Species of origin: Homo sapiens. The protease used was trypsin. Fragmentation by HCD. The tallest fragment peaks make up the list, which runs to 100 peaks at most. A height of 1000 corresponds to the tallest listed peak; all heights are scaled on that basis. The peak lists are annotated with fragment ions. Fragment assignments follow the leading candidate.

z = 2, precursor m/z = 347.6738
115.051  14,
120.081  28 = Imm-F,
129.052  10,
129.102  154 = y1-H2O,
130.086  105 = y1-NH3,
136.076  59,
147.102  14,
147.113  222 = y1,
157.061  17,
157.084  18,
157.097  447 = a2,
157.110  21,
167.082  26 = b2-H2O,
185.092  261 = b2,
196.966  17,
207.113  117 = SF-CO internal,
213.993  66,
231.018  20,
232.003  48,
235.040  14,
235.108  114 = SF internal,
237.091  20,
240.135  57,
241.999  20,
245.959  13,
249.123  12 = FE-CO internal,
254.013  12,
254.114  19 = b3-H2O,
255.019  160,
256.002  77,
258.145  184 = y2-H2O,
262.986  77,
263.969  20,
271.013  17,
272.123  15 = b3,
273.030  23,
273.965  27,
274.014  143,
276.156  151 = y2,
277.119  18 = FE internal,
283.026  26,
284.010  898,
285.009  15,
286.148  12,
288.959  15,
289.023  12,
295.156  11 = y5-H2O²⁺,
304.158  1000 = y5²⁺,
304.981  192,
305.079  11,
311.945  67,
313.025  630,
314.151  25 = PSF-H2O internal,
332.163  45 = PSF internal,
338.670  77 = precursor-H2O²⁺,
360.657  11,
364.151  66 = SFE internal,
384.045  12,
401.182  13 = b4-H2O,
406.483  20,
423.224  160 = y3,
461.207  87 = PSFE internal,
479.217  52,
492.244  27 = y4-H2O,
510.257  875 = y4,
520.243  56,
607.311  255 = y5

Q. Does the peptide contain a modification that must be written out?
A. Modifications to report: none.

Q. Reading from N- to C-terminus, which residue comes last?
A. Lysine, i.e. K.

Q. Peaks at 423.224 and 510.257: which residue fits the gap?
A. Observed 87.033, residue mass 87.032, matched to serine (S).

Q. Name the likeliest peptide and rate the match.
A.
- SPSFEK, secure, 99%

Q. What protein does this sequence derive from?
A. Fibroblast growth factor 19 (FGF19, O95750), residues 211 to 216.

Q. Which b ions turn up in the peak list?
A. b2 and b3.

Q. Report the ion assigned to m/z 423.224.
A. Ion: y3. m/z: 423.224. Corresponds to the last 3 residues (FEK), charge 1+.